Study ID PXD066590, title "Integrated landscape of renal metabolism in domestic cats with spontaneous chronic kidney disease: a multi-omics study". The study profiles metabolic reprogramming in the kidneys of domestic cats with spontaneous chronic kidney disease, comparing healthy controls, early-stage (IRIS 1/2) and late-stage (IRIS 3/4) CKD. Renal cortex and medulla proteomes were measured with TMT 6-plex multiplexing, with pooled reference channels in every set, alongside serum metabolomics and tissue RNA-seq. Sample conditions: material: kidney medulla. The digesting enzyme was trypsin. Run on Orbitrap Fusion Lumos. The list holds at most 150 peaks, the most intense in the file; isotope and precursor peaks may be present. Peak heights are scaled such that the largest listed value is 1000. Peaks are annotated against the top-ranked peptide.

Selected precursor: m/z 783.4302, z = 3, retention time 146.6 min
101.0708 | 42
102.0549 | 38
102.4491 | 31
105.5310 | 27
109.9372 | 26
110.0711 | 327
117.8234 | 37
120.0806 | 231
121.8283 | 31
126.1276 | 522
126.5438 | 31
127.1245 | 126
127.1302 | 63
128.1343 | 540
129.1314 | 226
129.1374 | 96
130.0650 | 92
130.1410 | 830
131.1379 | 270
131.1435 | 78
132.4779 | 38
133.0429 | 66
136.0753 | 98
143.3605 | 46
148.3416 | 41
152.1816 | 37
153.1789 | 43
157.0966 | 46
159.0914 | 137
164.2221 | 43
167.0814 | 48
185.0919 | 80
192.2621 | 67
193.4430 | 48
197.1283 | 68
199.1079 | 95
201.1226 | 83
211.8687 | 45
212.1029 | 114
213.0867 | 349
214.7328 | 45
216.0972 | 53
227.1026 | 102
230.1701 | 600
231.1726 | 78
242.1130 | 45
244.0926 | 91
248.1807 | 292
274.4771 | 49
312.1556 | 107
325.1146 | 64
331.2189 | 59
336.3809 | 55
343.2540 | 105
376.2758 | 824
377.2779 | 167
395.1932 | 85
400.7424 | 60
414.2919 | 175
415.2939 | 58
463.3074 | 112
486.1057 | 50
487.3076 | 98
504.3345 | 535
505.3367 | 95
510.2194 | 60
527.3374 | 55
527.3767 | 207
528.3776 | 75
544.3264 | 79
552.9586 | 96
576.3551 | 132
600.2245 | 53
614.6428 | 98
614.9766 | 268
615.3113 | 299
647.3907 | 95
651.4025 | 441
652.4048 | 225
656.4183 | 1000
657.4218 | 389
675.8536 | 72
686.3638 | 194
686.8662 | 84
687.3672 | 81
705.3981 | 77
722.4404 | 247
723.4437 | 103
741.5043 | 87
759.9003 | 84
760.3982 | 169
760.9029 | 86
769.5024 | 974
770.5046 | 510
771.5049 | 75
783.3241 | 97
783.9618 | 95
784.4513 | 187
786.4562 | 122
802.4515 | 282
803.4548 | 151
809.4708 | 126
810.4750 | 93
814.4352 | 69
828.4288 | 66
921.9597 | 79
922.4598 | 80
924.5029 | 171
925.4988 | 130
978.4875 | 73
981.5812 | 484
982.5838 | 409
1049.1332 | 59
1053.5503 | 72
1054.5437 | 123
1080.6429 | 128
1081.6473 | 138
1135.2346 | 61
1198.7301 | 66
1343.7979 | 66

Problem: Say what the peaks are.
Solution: 376.2758 (y1) | 504.3345 (y2) | 651.4025 (y3) | 722.4404 (y4) | 809.4708 (y5) | 924.5029 (y6) | 1053.5503 (y7) | 343.2540 (b1) | 414.2919 (b2) | 527.3767 (b3) | 656.4183 (b4) | 769.5024 (b5) | 981.5812 (b7) | 1080.6429 (b8) | 487.3076 (y2-17) | 741.5043 (a5) | 185.0919 (int PD-28) | 201.1226 (int VT) | 213.0867 (int PD) | 216.0972 (int TN) | 244.0926 (int NE) | 312.1556 (int PDV) | 101.0708 (imm. Q) | 102.0549 (imm. E) | 120.0806 (imm. F) | 230.1701 (whole tag) | 126.1276 (reporter) | 127.1245 (reporter) | 127.1302 (reporter) | 128.1343 (reporter) | 129.1314 (reporter) | 129.1374 (reporter) | 130.1410 (reporter) | 131.1379 (reporter) | 131.1435 (reporter) | 231.1726 (whole tag+i) | 377.2779 (y1+i) | 415.2939 (b2+i) | 505.3367 (y2+i) | 528.3776 (b3+i) | 652.4048 (y3+i) | 657.4218 (b4+i) | 723.4437 (y4+i) | 770.5046 (b5+i) | 771.5049 (b5+2i) | 810.4750 (y5+i) | 925.4988 (y6+i) | 982.5838 (b7+i) | 1081.6473 (b8+i)

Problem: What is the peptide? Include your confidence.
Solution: [+229.1629]-LALELPDVTNEDSAFQK[+229.1629] - firm

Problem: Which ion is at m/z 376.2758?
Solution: mz=376.2758; ion=y1; description=the last residue (K), charge 1+

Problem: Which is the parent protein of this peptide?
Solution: Regulator of microtubule dynamics protein 3 (RMDN3, A0ABI7XJ25), residues 466 to 482.

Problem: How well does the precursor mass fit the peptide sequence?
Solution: The computed m/z is 783.4298; the error is therefore +0.5 ppm.